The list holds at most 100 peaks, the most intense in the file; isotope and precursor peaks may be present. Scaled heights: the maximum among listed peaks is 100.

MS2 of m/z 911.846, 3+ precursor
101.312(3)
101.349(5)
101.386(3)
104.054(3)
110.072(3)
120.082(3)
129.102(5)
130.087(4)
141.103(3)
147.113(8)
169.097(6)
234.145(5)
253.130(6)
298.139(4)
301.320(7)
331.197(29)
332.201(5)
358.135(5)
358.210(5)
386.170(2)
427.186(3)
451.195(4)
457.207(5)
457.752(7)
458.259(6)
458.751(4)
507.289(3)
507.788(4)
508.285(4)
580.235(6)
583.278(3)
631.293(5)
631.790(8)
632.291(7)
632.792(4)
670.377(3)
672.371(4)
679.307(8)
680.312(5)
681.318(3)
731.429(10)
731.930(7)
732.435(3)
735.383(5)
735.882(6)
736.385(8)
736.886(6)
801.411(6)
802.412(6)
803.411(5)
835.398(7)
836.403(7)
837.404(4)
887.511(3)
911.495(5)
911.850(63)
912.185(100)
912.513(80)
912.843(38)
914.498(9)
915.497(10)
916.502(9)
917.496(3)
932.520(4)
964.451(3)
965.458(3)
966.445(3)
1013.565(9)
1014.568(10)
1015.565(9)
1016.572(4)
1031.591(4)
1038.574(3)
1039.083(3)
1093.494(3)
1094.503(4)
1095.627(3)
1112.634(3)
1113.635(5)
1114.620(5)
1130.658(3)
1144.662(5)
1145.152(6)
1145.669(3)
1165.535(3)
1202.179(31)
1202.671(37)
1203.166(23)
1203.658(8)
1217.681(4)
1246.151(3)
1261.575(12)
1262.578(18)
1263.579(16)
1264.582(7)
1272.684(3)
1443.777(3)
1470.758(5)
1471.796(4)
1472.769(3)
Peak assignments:
mz,ion
129.102,y1-H2O+
130.087,y1-NH3+
147.113,y1+
234.145,y2+
331.197,y3+
332.201,y3+ 13C
731.429,b13++
731.930,b13++ 13C
732.435,b13++ 13C2
887.511,b16++
911.850,p+++
912.185,p+++ 13C
912.513,p+++ 13C2
912.843,p+++ 13C3
1038.574,b20++
1039.083,b20++ 13C
1144.662,b22++
1202.179,b23++
1202.671,b23++ 13C
1203.166,b23++ 13C2
1203.658,b23++ 13C3
1272.684,y13+
Proposed peptide: GLIPREQGLRLLDAQLSTGGIVDPSK
Certainty: highly likely
Modified residues: none; Chemical formula: C119H205N35O38; Monoisotopic mass: 2732.5185 Da; Explained intensity: 54%; Bond coverage: 7 of 25; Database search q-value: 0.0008; Protein: Plectin (Plec, Q9QXS1); Position in protein: 3267-3292

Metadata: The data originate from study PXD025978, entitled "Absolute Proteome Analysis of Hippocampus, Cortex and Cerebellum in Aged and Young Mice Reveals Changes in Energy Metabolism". Organism: Mus musculus. Conditions of this sample: strain: C57BL/10J; extract: SDS lysate, MED FASP LysC and trypsin digest. Cleavage enzyme: trypsin. Spectra from Q Exactive HF, fragmentation method HCD.